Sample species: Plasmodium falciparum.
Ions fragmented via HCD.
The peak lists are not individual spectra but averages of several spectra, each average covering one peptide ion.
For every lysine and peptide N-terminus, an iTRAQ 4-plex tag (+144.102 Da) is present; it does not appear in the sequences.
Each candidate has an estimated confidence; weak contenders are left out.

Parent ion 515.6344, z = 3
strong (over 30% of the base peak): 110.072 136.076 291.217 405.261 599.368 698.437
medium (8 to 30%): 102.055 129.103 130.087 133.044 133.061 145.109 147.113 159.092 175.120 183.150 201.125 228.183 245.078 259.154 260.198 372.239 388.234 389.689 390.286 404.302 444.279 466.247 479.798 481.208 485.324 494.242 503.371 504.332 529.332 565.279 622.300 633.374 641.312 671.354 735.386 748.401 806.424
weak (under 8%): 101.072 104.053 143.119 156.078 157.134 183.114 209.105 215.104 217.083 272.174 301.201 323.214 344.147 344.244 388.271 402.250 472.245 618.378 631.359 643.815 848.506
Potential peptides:
- NILNVVDEVNK - 99%
Intensity explained: 41%
Ions assigned: immonium E (102.06) | intact tag (145.11) | b1 (259.15) | y1 (291.22) | internal VDE (344.15) | a2 (344.24) | b2 (372.24) | y2-NH3 (388.23) | y2 (405.26) | b3 (485.32) | y3 (504.33) | b4 (599.37) | y4 (633.37) | b5 (698.44) | y5 (748.40)